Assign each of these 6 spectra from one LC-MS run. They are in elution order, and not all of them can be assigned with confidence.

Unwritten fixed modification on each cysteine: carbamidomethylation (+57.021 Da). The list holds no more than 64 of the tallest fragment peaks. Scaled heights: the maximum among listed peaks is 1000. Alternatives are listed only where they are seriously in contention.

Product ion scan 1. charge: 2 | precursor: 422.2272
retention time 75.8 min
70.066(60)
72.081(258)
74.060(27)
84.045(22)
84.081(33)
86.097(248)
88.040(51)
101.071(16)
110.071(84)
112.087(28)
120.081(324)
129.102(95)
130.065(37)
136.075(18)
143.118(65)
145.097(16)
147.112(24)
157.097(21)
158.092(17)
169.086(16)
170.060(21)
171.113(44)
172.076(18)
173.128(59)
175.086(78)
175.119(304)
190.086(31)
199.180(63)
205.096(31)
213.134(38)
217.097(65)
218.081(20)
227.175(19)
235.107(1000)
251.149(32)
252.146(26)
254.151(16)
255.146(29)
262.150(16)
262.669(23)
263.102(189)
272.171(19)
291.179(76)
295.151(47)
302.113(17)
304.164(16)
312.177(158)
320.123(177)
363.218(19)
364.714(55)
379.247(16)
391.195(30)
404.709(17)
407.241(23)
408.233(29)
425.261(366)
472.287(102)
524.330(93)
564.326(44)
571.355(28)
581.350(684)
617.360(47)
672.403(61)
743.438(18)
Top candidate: DFGVLHR 99%
What each peak is: y1 175.119, y2 312.177, y3 425.261, y4 524.330, y4++ 262.669, y5 581.350, y5++ 291.179, y6++ 364.714, b2 263.102, b3 320.123, y1-NH3 158.092, y2-NH3 295.151, y3-NH3 408.233, y5-NH3 564.326, b3-H2O 302.113, a1 88.040, a2 235.107, int. GV-CO 129.102, int. GV 157.097, int. FG 205.096, int. LH 251.149, int. FGV 304.164, int. GVLH 407.241, immonium V 72.081, immonium L/I 86.097, immonium H 110.071, immonium R-NH3 112.087, immonium F 120.081

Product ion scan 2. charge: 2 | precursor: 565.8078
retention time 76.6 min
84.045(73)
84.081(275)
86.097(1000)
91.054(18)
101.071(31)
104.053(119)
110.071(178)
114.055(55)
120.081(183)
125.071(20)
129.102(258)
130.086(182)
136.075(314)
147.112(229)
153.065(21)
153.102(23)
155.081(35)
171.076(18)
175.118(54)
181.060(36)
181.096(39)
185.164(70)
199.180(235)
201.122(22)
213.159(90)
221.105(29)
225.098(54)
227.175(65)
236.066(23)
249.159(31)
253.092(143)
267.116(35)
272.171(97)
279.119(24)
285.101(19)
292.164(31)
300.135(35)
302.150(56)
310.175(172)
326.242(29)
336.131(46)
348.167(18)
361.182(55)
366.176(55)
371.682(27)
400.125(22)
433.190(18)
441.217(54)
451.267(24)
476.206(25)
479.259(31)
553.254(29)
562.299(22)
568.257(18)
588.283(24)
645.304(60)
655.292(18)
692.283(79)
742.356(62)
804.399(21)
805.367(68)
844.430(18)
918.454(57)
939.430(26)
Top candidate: VLLLSEN[+0.9840]GER 65%
What each peak is: y1 175.118, y3 361.182, y4 476.206, y6 692.283, y7 805.367, y8 918.454, b2 213.159, b3 326.242, a2 185.164, immonium E-H2O 84.045, immonium L/I 86.097

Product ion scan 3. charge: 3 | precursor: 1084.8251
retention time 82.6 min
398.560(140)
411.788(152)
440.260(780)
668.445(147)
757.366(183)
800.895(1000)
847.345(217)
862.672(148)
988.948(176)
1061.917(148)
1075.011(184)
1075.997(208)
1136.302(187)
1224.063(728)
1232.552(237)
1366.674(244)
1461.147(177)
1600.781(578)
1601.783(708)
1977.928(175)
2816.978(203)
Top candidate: LAM[+15.9949]DQETPMEISSSDPHGDQQENAALPAPR selected as M+1 60%
What each peak is: y4 440.260, y13 1366.674, y15 1600.781, y15++ 800.895, y19++ 988.948, y23++ 1224.063, y15 M+1 1601.783

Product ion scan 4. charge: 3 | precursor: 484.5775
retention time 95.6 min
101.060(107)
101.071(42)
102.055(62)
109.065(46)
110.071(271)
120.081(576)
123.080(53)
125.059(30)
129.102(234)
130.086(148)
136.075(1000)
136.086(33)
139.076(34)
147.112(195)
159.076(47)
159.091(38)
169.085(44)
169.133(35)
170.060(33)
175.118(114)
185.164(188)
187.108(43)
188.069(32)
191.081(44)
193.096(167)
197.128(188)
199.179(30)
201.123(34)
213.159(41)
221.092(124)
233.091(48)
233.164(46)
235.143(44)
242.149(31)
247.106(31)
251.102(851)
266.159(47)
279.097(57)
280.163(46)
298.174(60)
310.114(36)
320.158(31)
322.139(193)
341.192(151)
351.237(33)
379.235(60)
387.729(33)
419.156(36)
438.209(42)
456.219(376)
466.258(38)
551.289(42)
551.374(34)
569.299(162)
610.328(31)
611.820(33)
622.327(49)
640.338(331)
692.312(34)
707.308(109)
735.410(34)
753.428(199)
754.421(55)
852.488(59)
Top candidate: DYTGYVLALN[+0.9840]GHK 99%
What each peak is: y1 147.112, y3 341.192, y4 456.219, y5 569.299, y6 640.338, y7 753.428, y8 852.488, b2 279.097, y1-H2O 129.102, y1-NH3 130.086, y2-H2O 266.159, y4-H2O 438.209, b4-H2O 419.156, a2 251.102, int. TG 159.076, int. VL-CO 185.164, int. GY-CO 193.096, int. VL 213.159, int. GY 221.092, int. N[+0.9840]GH 310.114, int. GYV 320.158, int. YTG 322.139, immonium H 110.071, immonium Y 136.075

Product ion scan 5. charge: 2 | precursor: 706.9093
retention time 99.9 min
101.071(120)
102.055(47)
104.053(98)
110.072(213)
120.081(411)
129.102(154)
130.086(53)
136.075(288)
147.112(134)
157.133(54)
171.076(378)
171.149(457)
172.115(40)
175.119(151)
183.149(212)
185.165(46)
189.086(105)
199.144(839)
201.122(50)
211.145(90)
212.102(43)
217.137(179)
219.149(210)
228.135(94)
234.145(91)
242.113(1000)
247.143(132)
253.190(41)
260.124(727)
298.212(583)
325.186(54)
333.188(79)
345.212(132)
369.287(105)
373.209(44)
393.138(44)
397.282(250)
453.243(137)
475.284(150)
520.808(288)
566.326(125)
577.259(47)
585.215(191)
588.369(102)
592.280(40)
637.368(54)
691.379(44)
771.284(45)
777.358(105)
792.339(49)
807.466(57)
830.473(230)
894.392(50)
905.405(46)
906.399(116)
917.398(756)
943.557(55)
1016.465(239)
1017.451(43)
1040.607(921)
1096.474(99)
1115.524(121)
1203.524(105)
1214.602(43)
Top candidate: TSALPINQIAAVSK 99%
What each peak is: y1 147.112, y2 234.145, y5 475.284, y6 588.369, y8 830.473, y9 943.557, y10 1040.607, y10++ 520.808, b2 189.086, b3 260.124, b4 373.209, y1-H2O 129.102, y1-NH3 130.086, b2-H2O 171.076, b3-H2O 242.113, a4 345.212, int. PIN 325.186, int. PINQ 453.243, int. PINQI 566.326, int. PINQIA 637.368, immonium Q 101.071

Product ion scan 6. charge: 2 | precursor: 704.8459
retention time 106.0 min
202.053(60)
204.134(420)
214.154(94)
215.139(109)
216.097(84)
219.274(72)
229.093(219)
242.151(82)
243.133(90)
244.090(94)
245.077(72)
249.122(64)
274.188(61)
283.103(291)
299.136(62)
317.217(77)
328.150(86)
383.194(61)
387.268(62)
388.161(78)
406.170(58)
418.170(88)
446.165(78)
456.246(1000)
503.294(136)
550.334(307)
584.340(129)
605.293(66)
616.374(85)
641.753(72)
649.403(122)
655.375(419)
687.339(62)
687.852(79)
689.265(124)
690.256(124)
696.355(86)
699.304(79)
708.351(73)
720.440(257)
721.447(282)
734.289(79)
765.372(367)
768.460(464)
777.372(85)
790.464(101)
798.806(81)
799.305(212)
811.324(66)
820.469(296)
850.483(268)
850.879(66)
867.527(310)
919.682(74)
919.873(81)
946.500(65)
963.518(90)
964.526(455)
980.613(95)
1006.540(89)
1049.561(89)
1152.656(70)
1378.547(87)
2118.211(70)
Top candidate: AN[-17.0265]NYNEAVYLVR 35%; else ANN[-17.0265]YNEAVYLVR 35%
Same sequence; the site is what is uncertain.
What each peak is (best match): y2 274.188, y3 387.268, y4 550.334, y5 649.403, y6 720.440, y8 963.518, b3 283.103, b4 446.165, y8-NH3 946.500, a4 418.170

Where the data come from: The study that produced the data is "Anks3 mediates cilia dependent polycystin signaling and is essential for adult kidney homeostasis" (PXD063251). The sample is from Mus musculus. Peptides were produced with trypsin as the protease. Instrument of acquisition: Q Exactive Plus.